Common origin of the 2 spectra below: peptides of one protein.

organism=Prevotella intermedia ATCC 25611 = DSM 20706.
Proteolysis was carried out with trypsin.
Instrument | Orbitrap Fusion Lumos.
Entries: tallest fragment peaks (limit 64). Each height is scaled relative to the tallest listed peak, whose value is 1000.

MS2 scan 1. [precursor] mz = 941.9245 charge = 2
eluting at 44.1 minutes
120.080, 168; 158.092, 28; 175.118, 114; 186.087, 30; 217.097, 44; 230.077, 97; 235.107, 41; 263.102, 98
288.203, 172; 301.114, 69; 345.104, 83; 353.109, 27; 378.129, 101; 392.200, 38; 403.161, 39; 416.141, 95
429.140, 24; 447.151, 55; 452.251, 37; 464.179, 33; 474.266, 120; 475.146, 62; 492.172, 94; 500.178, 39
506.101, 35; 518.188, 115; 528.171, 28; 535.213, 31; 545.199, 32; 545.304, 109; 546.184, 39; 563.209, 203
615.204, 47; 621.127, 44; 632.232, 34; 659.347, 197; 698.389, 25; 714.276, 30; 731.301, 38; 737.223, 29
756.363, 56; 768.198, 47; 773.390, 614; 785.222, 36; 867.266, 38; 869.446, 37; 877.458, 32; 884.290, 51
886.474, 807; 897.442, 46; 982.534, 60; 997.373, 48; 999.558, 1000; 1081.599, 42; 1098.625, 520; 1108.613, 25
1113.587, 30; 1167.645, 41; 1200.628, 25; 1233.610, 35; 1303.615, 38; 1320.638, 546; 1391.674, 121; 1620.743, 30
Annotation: 175.118 y1, 288.203 y2, 474.266 y4, 545.304 y5, 659.347 y6, 773.390 y7, 886.474 y8, 999.558 y9, 1098.625 y10, 1320.638 y11, 1391.674 y12, 1620.743 y14, 263.102 b2, 378.129 b3, 492.172 b4, 563.209 b5, 785.222 b6, 884.290 b7, 997.373 b8, 158.092 y1-NH3, 756.363 y7-NH3, 869.446 y8-NH3, 982.534 y9-NH3, 1081.599 y10-NH3, 1303.615 y11-NH3, 475.146 b4-NH3, 545.199 b5-H2O, 546.184 b5-NH3, 768.198 b6-NH3, 867.266 b7-NH3, 235.107 a2, 464.179 a4, 535.213 a5, 186.087 int. NA, 230.077 int. DN, 301.114 int. DNA, 345.104 int. DDN, 416.141 int. DDNA, 120.080 imm(F)
Proposed sequence: FDDNAC[+119.0041]VLLNNAGELR (90%)

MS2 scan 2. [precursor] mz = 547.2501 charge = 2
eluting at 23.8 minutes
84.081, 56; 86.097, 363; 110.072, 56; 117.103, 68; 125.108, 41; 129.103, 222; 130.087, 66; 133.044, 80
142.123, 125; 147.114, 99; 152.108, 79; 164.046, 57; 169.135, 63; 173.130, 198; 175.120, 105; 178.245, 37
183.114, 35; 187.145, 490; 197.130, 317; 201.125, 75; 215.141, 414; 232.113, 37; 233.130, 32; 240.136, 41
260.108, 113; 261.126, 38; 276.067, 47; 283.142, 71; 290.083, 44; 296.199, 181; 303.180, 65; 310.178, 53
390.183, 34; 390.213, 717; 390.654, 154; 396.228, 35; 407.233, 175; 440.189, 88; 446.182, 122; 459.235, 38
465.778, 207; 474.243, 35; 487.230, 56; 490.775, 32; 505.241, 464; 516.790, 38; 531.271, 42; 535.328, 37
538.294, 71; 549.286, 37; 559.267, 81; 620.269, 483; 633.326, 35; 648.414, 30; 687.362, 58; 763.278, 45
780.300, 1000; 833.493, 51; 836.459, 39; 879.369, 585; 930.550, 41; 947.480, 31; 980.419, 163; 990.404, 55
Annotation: 175.120 y1, 303.180 y3, 390.213 y4, 505.241 y5, 620.269 y6, 780.300 y7, 390.654 y7++, 879.369 y8, 440.189 y8++, 980.419 y9, 215.141 b2, 474.243 b4, 487.230 y5-H2O, 763.278 y7-NH3, 197.130 b2-H2O, 296.199 b3-H2O, 187.145 a2, 173.130 int. TV-CO, 183.114 int. TV-H2O, 201.125 int. TV, 232.113 int. VC[+57.0215]-CO, 260.108 int. VC[+57.0215], 276.067 int. C[+57.0215]D, 86.097 imm(L/I), 133.044 imm(C(cam))
Proposed sequence: LTVC[+57.0215]DN[+0.9840]SGAR (99%)

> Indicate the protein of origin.
Large ribosomal subunit protein uL14 (rplN, A0A0H5B628).

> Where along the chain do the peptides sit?
LTVCDNSGAR (8-17), FDDNACVLLNNAGELR (79-94).

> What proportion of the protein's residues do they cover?
Together they cover 26 out of 121 residues (21%).